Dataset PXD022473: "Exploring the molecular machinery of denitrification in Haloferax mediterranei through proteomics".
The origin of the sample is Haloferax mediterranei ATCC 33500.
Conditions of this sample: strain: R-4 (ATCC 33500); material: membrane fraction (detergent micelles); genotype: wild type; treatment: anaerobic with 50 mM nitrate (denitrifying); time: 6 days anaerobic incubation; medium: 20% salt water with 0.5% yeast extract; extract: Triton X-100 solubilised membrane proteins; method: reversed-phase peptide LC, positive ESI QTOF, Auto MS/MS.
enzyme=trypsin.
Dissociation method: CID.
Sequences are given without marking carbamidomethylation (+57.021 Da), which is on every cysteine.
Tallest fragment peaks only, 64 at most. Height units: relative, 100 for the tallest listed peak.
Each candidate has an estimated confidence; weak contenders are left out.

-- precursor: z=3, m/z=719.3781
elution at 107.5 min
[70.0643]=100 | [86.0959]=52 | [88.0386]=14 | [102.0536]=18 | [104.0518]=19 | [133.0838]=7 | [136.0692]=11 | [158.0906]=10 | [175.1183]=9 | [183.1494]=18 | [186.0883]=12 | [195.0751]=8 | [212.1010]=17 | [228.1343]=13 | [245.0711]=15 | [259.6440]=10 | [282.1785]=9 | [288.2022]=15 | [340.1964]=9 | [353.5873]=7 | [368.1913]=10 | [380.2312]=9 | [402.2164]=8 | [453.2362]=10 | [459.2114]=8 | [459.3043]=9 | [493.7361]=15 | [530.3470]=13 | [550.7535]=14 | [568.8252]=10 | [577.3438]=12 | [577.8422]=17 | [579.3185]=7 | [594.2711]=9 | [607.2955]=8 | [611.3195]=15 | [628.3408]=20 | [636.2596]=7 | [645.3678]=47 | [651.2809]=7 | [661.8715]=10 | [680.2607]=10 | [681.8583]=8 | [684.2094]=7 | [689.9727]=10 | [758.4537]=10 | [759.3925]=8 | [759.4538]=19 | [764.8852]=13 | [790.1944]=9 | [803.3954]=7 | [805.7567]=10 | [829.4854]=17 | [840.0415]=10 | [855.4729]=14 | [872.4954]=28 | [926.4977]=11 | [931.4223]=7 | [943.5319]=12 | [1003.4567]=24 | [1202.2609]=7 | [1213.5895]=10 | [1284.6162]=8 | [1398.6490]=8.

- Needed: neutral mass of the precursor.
  2155.112 Da [(m/z − 1.00728) × 3].

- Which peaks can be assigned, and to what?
  immonium P = 70.0643 | immonium L/I = 86.0959 | y5 = 645.3678 | y7 = 872.4954 | b9 = 1003.4567 | b6 = 628.3408 | immonium M = 104.0518 | immonium E = 102.0536 | y10++ isotope = 577.8422 | b2 = 212.1010 | b6-NH3 = 611.3195 | y2 = 288.2022 | immonium D = 88.0386 | y7-NH3 = 855.4729 | y4 = 530.3470 | internal-NL = 228.1343 | y13++ = 764.8852 | y8 = 943.5319 | internal-AN = 186.0883 | y10++ = 577.3438 | y8-NH3 = 926.4977 | y1-NH3 = 158.0906 | b11 = 1213.5895 | y6 = 758.4537 | b4 = 368.1913 | y10-NH3++ = 568.8252 | y1 = 175.1183 | a4 = 340.1964 | internal-PLA = 282.1785 | y3 = 459.3043 | b13 = 1398.6490 | b12 = 1284.6162 | b7 = 759.3925 | b2-NH3 = 195.0751

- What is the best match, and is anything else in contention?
  - NPGVFLMDEPLANLDAK[+43.0058]LR - probable, 90%

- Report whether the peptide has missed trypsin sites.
  Missed sites: 0.